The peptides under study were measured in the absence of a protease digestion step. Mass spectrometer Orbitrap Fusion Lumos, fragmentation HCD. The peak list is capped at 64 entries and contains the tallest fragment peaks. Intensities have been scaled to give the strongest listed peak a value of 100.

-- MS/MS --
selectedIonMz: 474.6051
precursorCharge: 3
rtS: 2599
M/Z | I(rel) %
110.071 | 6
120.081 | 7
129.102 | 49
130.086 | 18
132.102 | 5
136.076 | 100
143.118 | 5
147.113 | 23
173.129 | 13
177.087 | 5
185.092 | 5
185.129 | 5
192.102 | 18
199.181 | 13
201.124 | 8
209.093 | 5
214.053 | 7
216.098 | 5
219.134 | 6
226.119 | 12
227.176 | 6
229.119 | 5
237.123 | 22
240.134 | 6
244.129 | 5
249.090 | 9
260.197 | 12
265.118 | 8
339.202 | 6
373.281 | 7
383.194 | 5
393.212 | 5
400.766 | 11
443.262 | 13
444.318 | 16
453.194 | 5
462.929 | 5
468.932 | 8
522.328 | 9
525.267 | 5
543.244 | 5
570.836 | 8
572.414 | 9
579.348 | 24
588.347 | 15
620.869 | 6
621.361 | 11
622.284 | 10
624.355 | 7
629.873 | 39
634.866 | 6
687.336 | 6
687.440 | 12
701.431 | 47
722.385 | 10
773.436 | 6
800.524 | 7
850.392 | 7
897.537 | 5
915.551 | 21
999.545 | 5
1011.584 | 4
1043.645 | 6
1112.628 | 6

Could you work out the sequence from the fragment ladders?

With a charge of 3+, the precursor at m/z 474.6051 amounts to 1420.793 Da as a neutral molecule.

Stepping through the y ions from the C-terminus, beginning from water plus a proton (19.018):
y1 147.113: +128.095 = K
y2 260.197: +113.084 = L/I
y3 373.281: +113.084 = L/I
y4 444.318: +71.037 = A
y5 572.414: +128.096 = K
y6 687.440: +115.026 = D
y7 800.524: +113.084 = L/I
y8 915.551: +115.027 = D
y9 1043.645: +128.094 = K
Beyond the last y ion, up to the whole peptide (MH+): 378.16 = residues not identified by this step

The b series goes from the N-terminus, and its starting value is a proton (1.007):
b2 265.118: +264.111 = maybe T + Y; order not shown
b? 622.284: +357.166 = residues not identified by this step
b? 850.392: +228.108 = maybe D + L/I, or E + V, or M + P; order not shown

Given the precursor mass, the b ion at 265.118 and the y ion at 1043.645 break bonds that are 114.05 apart: N

Result: {264.111}NKDLDKALLK, incomplete where a mass is shown. Leu and Ile weigh the same, so both are written L.

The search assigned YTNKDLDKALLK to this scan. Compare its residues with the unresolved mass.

Gap 264.111 -> YT (264.111)
Calculated mass 1420.793 Da; observed 1420.793 Da.

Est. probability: 99%
Interpreted peaks: [(129.102, "y1-18"), (130.086, "y1-17"), (136.076, "imm. Y"), (147.113, "y1"), (185.129, "internal AL"), (199.181, "internal LL-28"), (201.124, "internal DL-28"), (216.098, "internal TN"), (227.176, "internal LL"), (229.119, "internal DL"), (237.123, "a2"), (244.129, "internal KD"), (260.197, "y2"), (265.118, "b2"), (373.281, "y3"), (400.766, "y7(2+)"), (444.318, "y4"), (468.932, "parent-17(3+)"), (522.328, "y9(2+)"), (525.267, "b9(2+)"), (570.836, "y10-17(2+)"), (572.414, "y5"), (579.348, "y10(2+)"), (620.869, "y11-18(2+)"), (621.361, "y11-17(2+)"), (622.284, "b5"), (629.873, "y11(2+)"), (687.440, "y6"), (800.524, "y7"), (850.392, "b7"), (897.537, "y8-18"), (915.551, "y8"), (1043.645, "y9")]